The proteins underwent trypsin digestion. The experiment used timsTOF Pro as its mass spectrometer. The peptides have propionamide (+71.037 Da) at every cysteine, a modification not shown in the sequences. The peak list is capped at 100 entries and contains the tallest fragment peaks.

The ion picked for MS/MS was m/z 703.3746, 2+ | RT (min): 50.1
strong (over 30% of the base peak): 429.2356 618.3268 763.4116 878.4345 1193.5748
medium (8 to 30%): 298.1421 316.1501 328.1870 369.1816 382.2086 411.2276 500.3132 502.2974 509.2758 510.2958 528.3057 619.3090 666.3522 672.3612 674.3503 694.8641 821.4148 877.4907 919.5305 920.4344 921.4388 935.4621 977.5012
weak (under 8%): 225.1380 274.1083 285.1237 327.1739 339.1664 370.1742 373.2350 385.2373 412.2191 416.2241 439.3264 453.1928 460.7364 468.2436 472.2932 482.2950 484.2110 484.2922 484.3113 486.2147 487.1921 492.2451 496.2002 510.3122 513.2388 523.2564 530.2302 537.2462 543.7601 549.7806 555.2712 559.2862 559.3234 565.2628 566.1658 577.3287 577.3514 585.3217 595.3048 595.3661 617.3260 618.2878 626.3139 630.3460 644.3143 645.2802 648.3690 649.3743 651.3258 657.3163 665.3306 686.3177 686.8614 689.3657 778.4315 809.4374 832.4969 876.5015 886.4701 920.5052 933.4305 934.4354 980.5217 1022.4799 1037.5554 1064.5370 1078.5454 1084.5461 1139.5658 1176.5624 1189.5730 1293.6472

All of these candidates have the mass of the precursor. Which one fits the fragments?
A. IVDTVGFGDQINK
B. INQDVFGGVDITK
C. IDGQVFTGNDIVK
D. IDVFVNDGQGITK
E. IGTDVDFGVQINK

A; IVDTVGFGDQINK.

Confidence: 99%
What each peak is:
internal-VDT-H2O 298.1421
internal-VDT 316.1501
b(3) 328.1870
b(4)-H2O 411.2276
b(4) 429.2356
y(4) 502.2974
b(5)-H2O 510.2958
b(5) 528.3057
b(6) 585.3217
y(5) 617.3260
y(6)-NH3 657.3163
y(6) 674.3503
precursor-NH3++ 694.8641
y(7) 821.4148
y(8) 878.4345
y(9) 977.5012
y(10) 1078.5454
y(11)-NH3 1176.5624
y(11) 1193.5748